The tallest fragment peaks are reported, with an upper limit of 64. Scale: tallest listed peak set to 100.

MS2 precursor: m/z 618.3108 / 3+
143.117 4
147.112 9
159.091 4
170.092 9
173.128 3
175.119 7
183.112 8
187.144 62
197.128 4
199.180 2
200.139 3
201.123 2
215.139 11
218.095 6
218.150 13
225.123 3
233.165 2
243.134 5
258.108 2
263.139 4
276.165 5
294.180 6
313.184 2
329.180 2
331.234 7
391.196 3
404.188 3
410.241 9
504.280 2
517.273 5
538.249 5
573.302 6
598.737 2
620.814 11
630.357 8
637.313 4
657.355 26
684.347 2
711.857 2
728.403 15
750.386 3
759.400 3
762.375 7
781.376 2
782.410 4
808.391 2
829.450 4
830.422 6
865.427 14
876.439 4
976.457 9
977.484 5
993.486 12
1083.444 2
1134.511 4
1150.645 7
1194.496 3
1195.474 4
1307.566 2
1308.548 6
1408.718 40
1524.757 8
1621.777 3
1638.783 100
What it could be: not identified
Observed mass: 1851.911 Da

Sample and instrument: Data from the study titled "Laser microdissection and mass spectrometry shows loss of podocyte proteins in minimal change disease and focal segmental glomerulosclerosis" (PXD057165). This one is from Homo sapiens. The sample: material: kidney glomeruli (laser-microdissected, FFPE biopsy); clinical group: membranous nephropathy. Protein cleavage by trypsin. Which instrument? Q Exactive.